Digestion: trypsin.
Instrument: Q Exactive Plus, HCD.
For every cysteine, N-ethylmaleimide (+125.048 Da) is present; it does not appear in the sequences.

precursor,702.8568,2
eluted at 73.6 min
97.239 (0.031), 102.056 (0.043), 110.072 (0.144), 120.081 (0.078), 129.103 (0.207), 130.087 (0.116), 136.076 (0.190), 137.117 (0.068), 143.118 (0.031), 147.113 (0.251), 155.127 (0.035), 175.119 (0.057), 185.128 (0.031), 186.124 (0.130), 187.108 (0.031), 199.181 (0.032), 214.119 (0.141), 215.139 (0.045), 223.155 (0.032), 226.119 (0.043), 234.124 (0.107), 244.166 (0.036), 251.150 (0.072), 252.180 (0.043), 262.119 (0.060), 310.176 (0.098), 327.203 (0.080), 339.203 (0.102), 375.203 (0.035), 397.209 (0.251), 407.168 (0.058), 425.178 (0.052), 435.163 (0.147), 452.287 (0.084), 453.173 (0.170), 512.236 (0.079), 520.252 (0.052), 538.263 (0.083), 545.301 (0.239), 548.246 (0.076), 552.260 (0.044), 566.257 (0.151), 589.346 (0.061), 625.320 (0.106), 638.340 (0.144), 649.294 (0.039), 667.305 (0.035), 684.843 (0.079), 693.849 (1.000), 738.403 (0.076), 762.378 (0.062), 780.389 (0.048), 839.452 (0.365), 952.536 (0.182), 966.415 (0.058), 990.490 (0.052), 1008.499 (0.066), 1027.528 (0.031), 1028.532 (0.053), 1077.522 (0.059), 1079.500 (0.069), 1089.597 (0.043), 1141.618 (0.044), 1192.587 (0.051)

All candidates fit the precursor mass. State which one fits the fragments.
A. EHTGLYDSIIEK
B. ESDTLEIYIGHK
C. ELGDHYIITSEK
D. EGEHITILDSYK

D = EGEHITILDSYK. In terms of matched b and y ions, the counts are 5 for A, 2 for B, 2 for C and 15 for D.

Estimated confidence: 0.99
What each peak is: 102.056 [a1] | 110.072 [imm. H] | 129.103 [y1-H2O] | 130.087 [y1-NH3] | 136.076 [imm. Y] | 147.113 [y1] | 215.139 [internal IT] | 223.155 [internal HI-CO] | 251.150 [internal HI] | 310.176 [y2] | 397.209 [y3] | 425.178 [a4] | 435.163 [b4-H2O] | 453.173 [b4] | 512.236 [y4] | 538.263 [a5] | 545.301 [y9++] | 548.246 [b5-H2O] | 566.257 [b5] | 625.320 [y5] | 649.294 [b6-H2O] | 667.305 [b6] | 693.849 [parent-H2O++] | 738.403 [y6] | 762.378 [b7-H2O] | 780.389 [b7] | 839.452 [y7] | 952.536 [y8] | 990.490 [b9-H2O] | 1008.499 [b9] | 1077.522 [b10-H2O] | 1089.597 [y9]